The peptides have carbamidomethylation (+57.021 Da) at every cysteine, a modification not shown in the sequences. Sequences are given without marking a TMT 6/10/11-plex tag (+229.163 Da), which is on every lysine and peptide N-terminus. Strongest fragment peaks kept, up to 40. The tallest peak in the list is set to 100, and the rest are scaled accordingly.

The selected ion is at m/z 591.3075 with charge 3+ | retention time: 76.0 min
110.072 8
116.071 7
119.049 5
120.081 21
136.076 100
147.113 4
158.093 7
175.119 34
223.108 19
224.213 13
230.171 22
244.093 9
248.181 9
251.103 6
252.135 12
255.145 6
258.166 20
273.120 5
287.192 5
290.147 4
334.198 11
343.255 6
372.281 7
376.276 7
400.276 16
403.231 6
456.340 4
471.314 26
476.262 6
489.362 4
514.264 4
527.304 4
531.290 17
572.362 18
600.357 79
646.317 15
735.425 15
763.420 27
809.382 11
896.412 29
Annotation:
175.119  y1+
290.147  y2+
403.231  y3+
531.290  y4+
646.317  y5+
809.382  y6+
896.412  y7+
287.192  b1+
400.276  b2+
471.314  b3+
600.357  b4+
763.420  b5+
158.093  y1-NH3+
273.120  y2-NH3+
514.264  y4-NH3+
372.281  a2+
572.362  a4+
735.425  a5+
223.108  int(SY-CO)
244.093  int(DQ)
251.103  int(SY)
136.076  imm(Y)
230.171  tag ion
Best match: GLAEYLSYDQIDR 0.99
Modified residues: only the fixed ones; Precursor error: +0.9 ppm; Share of listed intensity explained: 77%; Bonds covered: 12 of 12; Species: Drosophila melanogaster; Residues the ladder does not order: none

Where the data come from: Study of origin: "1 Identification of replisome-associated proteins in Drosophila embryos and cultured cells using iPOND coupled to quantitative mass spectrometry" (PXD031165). Origin (species): Drosophila melanogaster. The sample: extract: iPOND streptavidin pull-down of EdU-labelled nascent chromatin; multiplexed conditions: EdU pulse and thymidine chase replicates. Digested with trypsin. MS2 fragmentation method: HCD.